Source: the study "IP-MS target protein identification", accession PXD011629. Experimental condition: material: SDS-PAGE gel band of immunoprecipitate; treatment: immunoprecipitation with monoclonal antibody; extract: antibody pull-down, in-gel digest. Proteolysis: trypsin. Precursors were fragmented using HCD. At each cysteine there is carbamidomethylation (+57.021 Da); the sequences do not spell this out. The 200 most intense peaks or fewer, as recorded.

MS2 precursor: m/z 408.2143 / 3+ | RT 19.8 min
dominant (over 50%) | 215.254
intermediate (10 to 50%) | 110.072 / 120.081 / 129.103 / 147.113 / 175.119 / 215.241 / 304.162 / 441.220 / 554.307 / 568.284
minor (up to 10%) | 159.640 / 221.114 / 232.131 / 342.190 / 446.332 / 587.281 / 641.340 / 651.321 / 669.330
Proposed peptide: GQRPETLHER, very strong, 99%
Modifications: none
Chemical formula: C50H83N19O17
Mass error: -0.3 ppm
Intensity explained: 48%
From protein: Sigma intracellular receptor 2 (TMEM97, Q5BJF2)
Organism: Homo sapiens
Observed mass: 1221.621 Da
Residues whose order the peaks leave open: G1-R3, P4-E5
Peak assignments: y3 = 441.22; y1 = 175.12; imm H = 110.07; b5 = 568.28; y2 = 304.16; y4 = 554.31; b3 = 342.19; b6-H2O = 651.32; b6 = 669.33; a6 = 641.34; y3++ = 221.11